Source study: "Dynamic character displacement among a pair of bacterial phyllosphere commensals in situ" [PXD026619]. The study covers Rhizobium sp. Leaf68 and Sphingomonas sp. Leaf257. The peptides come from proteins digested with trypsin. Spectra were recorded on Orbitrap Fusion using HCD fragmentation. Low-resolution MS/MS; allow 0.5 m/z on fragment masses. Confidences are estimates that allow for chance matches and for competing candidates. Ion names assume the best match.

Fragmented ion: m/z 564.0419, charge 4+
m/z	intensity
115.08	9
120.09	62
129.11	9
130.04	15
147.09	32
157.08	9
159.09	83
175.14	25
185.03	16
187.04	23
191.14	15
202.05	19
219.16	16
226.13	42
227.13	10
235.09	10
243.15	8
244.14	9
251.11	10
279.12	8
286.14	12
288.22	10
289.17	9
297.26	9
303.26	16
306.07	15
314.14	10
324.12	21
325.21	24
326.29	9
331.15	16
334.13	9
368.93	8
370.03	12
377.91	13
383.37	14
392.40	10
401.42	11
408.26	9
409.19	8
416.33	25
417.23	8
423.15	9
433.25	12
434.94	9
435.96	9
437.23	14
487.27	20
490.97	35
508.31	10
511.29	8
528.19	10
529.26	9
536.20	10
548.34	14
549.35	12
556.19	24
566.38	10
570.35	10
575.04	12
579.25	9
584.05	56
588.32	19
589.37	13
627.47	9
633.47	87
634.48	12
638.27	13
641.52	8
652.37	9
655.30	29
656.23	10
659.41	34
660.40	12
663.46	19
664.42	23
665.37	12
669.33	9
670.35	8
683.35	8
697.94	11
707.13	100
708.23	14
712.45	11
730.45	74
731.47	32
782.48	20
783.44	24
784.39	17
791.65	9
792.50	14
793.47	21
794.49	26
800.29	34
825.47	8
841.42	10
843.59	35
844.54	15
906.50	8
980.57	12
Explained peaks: y1 (175.14), y2 (303.26), y3 (416.33), y4 (487.27), y5 (588.32), y6 (659.41), y7 (730.45), y8 (843.59), y9 (980.57), y9^2 (490.97), y11^2 (584.05), y12^2 (633.47), y13^2 (707.13), y14^2 (800.29), b2 (202.05), b3 (331.15), b5 (556.19), b6 (655.30), b7 (841.42), y1-H2O (157.08), y2-NH3 (286.14), y5-H2O (570.35), y7-H2O (712.45), y8-H2O (825.47), b2-NH3 (185.03), b3-NH3 (314.14), b6-NH3 (638.27), imm. F (120.09), imm. W (159.09), y3 13C (417.23), b6 13C (656.23), y6 13C (660.40), y7 13C (731.47), y8 13C (844.54)
Peptide call: SNEPQVWFVGEHLAATALQR (0.99)
Modifications: none
Elemental formula: C101H153N29O30
Monoisotopic mass: 2252.1338 Da
Precursor mass error: +2.1 ppm
Matched intensity: 53%
Cleavages seen: 16 of 19
Neutral mass: 2252.138 Da